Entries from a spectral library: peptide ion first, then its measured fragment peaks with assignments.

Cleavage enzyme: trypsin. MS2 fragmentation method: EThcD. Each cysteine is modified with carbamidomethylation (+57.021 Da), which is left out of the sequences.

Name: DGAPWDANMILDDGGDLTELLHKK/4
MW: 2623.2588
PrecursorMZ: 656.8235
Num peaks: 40
178.316 999
178.323 271
244.092 159 b3+
479.690 64
518.612 47 y14+++
536.231 199
540.313 60 y9-NH3++
540.811 98 z9++
556.304 47 y15+++
556.639 58 y15+++ M+1
569.326 55 z10++
592.772 119
596.050 75 y21++++
596.300 71 y21++++ M+1
598.846 81
599.985 54 y16+++
646.836 60
647.841 65
648.343 82
652.565 78 prec-NH3++++
663.357 56 y12++
720.870 137 y13++
777.411 623 y14++
794.396 360 y21+++
812.737 78 z22+++
833.953 153 y15++
855.750 67
891.465 73 z16++
958.370 88 b9+
984.500 105
986.522 84
1041.520 56 z19++
1071.456 59 b10+
1134.048 61 y20-NH3++
1184.045 110 c22++
1219.105 96
1227.077 46
1248.100 122 c23++
1316.588 58 c12+
1545.657 86 c15+
Probability correct: 99%

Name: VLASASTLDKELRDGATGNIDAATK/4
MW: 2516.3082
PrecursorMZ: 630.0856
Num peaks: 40
178.316 642
178.322 311
546.325 316 c6+
596.036 999
596.287 791
620.862 304
621.354 348
625.831 376 prec-NH3++++
626.081 676 prec-NH3++++ M+1
701.407 327 c13++
716.369 357 z7+
758.380 460 z15++
769.059 285 y23+++
769.394 505 y23+++ M+1
787.430 307 c15++
794.715 468
820.105 410
887.477 265
888.480 292
900.443 350
901.983 649 c18++
936.482 326 z18++
944.472 298 y10-NH3+
944.993 424
946.431 358
959.006 386 c19++
959.510 512 c19++ M+1
987.006 556 z19++
1015.547 268 c20++
1016.049 533 c20++ M+1
1031.028 279
1066.040 264 z21++
1073.061 564 c21++
1108.575 313 c22++
1109.563 285 z22++
1117.551 628
1129.648 699
1143.635 336
1194.620 686 c24++
1214.710 842
Probability correct: 99%